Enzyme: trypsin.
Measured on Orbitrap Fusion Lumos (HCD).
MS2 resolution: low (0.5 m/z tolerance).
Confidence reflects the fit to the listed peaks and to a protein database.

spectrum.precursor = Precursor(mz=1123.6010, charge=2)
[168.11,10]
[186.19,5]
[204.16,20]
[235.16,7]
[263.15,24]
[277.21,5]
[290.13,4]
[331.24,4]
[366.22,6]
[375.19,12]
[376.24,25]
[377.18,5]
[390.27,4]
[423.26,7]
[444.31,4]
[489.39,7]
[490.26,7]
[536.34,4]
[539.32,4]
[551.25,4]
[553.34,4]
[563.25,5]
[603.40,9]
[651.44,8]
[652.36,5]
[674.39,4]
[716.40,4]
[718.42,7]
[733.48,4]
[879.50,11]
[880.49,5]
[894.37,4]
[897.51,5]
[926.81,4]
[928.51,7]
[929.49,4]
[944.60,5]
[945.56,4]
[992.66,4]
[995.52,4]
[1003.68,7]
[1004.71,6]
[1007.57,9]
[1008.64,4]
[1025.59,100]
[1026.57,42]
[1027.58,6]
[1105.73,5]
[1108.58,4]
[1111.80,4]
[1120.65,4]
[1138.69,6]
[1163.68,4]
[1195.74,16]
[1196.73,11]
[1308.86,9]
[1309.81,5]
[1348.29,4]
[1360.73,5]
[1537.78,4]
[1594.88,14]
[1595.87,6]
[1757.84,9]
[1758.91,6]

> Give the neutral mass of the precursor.
Result 2245.187 Da; calc: (m/z − 1.00728) × 2.

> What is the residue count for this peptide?
Peptide length = 20 residues.

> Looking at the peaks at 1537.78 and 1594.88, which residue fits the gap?
The step is 57.10; glycine (G) has residue mass 57.02 and matches it.

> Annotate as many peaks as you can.
375.19 [y3], 490.26 [y4], 603.40 [y5], 718.42 [y6], 928.51 [y8], 1025.59 [y9], 1138.69 [y10], 1195.74 [y11], 1308.86 [y12], 1537.78 [y14], 1594.88 [y15], 1757.84 [y16], 879.50 [y16^2], 992.66 [y18^2], 263.15 [b2], 376.24 [b3], 489.39 [b4], 652.36 [b5], 1108.58 [b10], 1007.57 [y9-H2O], 1120.65 [y10-H2O], 235.16 [a2], 377.18 [b3 iso1], 929.49 [y8 iso1], 1026.57 [y9 iso1], 1196.73 [y11 iso1], 1309.81 [y12 iso1], 1595.87 [y15 iso1], 1758.91 [y16 iso1]

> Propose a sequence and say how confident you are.
VYIIYGNDLGLPPIDLDLDK
P(correct): 99%

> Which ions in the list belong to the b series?
b2, b3, b4, b5 and b10.